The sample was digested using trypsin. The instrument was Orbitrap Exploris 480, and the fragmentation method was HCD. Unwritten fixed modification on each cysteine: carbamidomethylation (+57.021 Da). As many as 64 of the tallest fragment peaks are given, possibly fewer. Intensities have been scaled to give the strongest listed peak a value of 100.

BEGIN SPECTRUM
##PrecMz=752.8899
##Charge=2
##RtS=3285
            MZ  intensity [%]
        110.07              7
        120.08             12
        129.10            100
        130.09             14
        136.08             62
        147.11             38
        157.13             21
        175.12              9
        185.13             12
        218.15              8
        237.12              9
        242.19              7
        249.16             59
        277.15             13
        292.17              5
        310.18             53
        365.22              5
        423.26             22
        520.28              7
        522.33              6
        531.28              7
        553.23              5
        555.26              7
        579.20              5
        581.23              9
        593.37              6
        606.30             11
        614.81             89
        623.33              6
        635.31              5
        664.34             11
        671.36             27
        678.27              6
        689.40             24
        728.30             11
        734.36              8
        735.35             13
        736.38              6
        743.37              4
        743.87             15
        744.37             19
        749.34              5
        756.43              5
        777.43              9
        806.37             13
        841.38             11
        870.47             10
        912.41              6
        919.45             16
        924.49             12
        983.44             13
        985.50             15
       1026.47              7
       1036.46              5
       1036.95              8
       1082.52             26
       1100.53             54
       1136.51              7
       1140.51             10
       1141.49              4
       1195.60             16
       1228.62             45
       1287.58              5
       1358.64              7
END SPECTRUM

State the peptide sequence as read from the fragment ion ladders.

The precursor ion at m/z 752.8899 carries charge 2+, so its neutral mass is 1503.765 Da.

For the y series, read from the C-terminus and start from water plus a proton (19.018):
y1 147.11: +128.09 = K
y2 310.18: +163.07 = Y
y3 423.26: +113.08 = L/I
y4 522.33: +99.07 = V
y5 593.37: +71.04 = A
y6 756.43: +163.06 = Y
y7 870.47: +114.04 = N
y8 985.50: +115.03 = D
y9 1100.53: +115.03 = D
y10 1228.62: +128.09 = K
Step from the last y ion to MH+: 276.15 = possibly L/I + Y

b series, read from the N-terminus, starting from a proton (1.007):
b2 277.15: +276.14 = possibly L/I + Y
b4 520.28: +243.13 = possibly D + K, or R + S
b5 635.31: +115.03 = D
b6 749.34: +114.03 = N
b7 912.41: +163.07 = Y
b8 983.44: +71.03 = A
b9 1082.52: +99.08 = V
b10 1195.60: +113.08 = L/I
Gap between the last b ion and the whole peptide (MH+, less water): 291.16 = possibly K + Y

From these steps alone: [276.14 Da]KDDNYAVLYK. I and L are not distinguished.

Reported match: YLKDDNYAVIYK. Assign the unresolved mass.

YL accounts for the 276.14 gap (calc. 276.147).
The whole peptide comes to 1503.761 Da, against 1503.765 measured.

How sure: 0.99
What each peak is:
* 147.11 = y1
* 310.18 = y2
* 423.26 = y3
* 522.33 = y4
* 593.37 = y5
* 756.43 = y6
* 870.47 = y7
* 985.50 = y8
* 1100.53 = y9
* 1228.62 = y10
* 614.81 = y10²⁺
* 671.36 = y11²⁺
* 277.15 = b2
* 520.28 = b4
* 635.31 = b5
* 749.34 = b6
* 912.41 = b7
* 983.44 = b8
* 1082.52 = b9
* 1195.60 = b10
* 129.10 = y1-H2O
* 130.09 = y1-NH3
* 292.17 = y2-H2O
* 606.30 = y10-NH3²⁺
* 249.16 = a2
* 744.37 = precursor-NH3²⁺
* 242.19 = internal LK
* 136.08 = imm. Y